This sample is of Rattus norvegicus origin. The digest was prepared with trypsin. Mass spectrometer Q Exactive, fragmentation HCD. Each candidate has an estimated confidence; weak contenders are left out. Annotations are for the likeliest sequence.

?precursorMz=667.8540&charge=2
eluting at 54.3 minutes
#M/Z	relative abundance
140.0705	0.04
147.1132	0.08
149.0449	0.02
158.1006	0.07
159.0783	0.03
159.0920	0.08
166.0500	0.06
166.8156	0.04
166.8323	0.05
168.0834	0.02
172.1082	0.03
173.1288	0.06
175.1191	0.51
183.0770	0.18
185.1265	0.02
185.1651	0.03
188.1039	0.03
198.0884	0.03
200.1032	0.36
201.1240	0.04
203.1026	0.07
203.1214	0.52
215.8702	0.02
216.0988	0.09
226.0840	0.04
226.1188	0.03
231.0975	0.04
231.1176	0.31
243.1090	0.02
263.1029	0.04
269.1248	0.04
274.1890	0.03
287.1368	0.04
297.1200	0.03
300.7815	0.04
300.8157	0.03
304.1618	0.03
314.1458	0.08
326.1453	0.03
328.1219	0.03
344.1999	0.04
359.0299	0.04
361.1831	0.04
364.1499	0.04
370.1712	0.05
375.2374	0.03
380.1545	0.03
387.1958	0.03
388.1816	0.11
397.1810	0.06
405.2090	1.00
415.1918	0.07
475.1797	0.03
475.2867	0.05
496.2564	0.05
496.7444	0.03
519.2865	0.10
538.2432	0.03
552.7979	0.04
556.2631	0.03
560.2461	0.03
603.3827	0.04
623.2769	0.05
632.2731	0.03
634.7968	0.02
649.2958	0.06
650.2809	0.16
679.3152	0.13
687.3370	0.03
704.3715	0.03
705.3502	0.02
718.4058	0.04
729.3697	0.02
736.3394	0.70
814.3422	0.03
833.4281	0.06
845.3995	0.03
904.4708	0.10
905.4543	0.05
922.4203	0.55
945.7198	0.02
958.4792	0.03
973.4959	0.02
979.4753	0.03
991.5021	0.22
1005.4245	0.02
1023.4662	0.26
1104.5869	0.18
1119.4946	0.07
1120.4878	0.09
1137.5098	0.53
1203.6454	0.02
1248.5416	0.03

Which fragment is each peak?
147.1132 [y1 +K], 475.2867 [y4 +TNI], 603.3827 [y5 +K], 718.4058 [y6 +D], 833.4281 [y7 +D], 904.4708 [y8 +A], 991.5021 [y9 +S], 496.2564 [y9++], 1104.5869 [y10 +L], 552.7979 [y10++], 1203.6454 [y11 +V], 231.1176 [b2 +MV], 344.1999 [b3 +L], 973.4959 [y9-H2O], 203.1214 [a2]

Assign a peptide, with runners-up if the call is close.
MVLSADDKTNIK
Reliability: 99%
Not ruled out: -

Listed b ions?
b2 and b3.

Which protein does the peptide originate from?
Hemoglobin subunit alpha-1/2 (Hba1, P01946), residues 1 to 12; the same sequence is also encoded elsewhere (other genes: 1).

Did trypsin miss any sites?
Missed after K8; count 1.

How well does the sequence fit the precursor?
The m/z calculates to 667.8529, so the error is +1.7 ppm.